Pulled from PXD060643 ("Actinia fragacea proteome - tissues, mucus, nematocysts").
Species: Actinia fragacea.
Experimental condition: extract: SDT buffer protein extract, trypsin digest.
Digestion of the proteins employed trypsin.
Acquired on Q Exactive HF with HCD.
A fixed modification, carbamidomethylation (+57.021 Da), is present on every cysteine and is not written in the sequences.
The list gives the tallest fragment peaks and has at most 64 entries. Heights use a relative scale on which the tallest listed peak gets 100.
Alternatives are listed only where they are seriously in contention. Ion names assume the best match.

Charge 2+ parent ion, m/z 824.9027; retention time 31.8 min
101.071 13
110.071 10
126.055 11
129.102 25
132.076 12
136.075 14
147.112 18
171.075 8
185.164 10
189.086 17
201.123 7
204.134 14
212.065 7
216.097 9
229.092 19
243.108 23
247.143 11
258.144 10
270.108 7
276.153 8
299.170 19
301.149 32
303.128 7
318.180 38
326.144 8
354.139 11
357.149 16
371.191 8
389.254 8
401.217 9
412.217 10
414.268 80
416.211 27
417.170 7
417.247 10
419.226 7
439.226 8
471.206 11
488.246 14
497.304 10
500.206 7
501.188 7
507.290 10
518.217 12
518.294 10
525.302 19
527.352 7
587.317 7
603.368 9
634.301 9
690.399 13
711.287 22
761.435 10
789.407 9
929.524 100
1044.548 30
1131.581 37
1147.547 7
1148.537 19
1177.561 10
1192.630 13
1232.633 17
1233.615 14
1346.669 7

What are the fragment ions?
147.112 = y1 | 276.153 = y2 | 603.368 = y5 | 690.399 = y6 | 761.435 = y7 | 929.524 = y9 | 1044.548 = y10 | 1131.581 = y11 | 1232.633 = y12 | 1346.669 = y13 | 189.086 = b2 | 303.128 = b3 | 417.170 = b4 | 518.217 = b5 | 129.102 = y1-18 | 258.144 = y2-18 | 171.075 = b2-18 | 500.206 = b5-18 | 501.188 = b5-17

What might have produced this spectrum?
TSNNTSDPAASTLLEK
Reliability: almost certain
Other candidates: n/a

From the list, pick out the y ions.
y1, y2, y5, y6, y7, y9, y10, y11, y12 and y13.

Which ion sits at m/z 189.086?
The ion at m/z 189.086 is b2, corresponding to the first 2 residues (TS), charge 1+.

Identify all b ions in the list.
b2, b3, b4 and b5.

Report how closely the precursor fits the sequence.
The calculated value is m/z 824.9049, and the resulting error is -2.6 ppm.